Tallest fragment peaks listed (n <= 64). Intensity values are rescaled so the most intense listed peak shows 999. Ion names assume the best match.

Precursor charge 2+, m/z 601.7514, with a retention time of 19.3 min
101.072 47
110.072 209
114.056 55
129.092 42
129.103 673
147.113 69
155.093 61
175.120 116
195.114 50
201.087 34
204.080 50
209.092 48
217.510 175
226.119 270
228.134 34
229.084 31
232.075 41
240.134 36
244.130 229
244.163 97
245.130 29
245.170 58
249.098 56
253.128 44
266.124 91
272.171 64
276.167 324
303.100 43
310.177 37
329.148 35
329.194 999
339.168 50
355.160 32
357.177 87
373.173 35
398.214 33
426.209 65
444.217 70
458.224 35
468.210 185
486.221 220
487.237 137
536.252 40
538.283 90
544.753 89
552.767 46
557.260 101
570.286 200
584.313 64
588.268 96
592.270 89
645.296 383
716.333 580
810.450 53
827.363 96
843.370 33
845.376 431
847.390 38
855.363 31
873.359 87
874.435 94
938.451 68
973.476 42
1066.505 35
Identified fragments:
- y1, 147.113
- y7, 843.370
- y8(2+), 486.221
- b2, 232.075
- y1-H2O, 129.103
- a2, 204.080
- Imm-Q, 101.072
Proposed sequence: C(cam)AQSAYC(cam)NTK (good)
Error: +2.2 ppm | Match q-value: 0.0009 | Protein: Myotubularin-related protein 9 (MTMR9, Q96QG7) | Neutral mass: 1201.488 Da | Residues the ladder does not order: C1-A2, S4-T9

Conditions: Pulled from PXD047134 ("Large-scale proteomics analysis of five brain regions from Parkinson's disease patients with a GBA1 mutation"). Source species: Homo sapiens. Sample details: material: brain tissue; clinical group: idiopathic Parkinson's disease. Digestion was done with trypsin. The instrument was Q Exactive HF, and the fragmentation method was HCD.